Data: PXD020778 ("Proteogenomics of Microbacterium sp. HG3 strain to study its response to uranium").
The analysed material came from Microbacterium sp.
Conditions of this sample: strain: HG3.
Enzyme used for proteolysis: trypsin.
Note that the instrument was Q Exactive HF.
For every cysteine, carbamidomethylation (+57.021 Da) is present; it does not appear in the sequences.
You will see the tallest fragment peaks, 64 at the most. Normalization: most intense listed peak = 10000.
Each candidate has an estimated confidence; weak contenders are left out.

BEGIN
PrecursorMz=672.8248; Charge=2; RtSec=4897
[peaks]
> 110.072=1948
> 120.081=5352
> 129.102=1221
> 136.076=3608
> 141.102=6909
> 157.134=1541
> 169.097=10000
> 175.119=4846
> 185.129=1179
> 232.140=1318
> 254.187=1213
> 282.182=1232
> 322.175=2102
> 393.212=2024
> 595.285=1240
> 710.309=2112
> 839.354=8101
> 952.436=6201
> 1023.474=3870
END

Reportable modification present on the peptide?
Yes. The peptide carries the following: cyclisation to pyroglutamate on the N-terminus.

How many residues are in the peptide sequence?
Residues: 12.

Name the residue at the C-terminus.
Residue: arginine (R).

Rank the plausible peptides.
{"(pyro)-QIPAIEDEYAGR": "high, 99%"}

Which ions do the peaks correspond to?
136.076 [imm Y] | 141.102 [internal PA-CO] | 157.134 [internal AI-CO] | 169.097 [internal PA] | 175.119 [y1] | 185.129 [internal AI] | 232.140 [y2] | 282.182 [internal IPA] | 322.175 [b3] | 393.212 [b4] | 595.285 [y5] | 710.309 [y6] | 839.354 [y7] | 952.436 [y8] | 1023.474 [y9]